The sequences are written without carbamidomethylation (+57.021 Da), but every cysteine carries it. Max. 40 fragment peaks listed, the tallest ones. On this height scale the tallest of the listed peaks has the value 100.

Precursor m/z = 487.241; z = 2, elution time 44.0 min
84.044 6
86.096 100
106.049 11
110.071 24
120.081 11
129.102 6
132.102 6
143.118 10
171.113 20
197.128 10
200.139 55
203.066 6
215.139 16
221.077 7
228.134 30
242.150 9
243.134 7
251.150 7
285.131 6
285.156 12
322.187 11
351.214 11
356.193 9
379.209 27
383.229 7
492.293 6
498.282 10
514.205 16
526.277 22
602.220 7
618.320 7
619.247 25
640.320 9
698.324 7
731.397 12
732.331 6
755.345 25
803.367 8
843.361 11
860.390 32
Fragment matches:
- y1, 106.049
- y2, 221.077
- y5, 619.247
- y6, 732.331
- y7, 803.367
- y8, 860.390
- b2, 171.113
- b3, 242.150
- b5, 492.293
- y2-18, 203.066
- y5-17, 602.220
- y8-17, 843.361
- a2, 143.118
- internal IH, 251.150
- internal AIH, 322.187
- internal GAIH, 379.209
- internal HFND, 514.205
- Imm-L/I, 86.096
- Imm-H, 110.071
- Imm-F, 120.081
Possible identities:
- LGAIHFNDS | near certain
Molecular formula: C43H64N12O14 | Monoisotopic mass: 972.4665 Da | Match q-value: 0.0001 | Precursor neutral mass: 972.467 Da | Residues whose order the peaks leave open: F6-N7

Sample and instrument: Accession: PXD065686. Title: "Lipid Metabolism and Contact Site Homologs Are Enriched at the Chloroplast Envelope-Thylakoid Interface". Sampled organism(s): Lathyrus oleraceus. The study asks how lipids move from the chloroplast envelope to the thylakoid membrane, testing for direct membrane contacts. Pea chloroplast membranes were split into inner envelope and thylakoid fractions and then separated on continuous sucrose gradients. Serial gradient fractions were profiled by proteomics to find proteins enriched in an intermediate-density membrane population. Recorded for this sample: material: chloroplast membrane fraction; extract: sucrose gradient membrane fraction, in-gel tryptic digest. Enzyme used for proteolysis: trypsin. MS/MS acquired on Orbitrap Eclipse.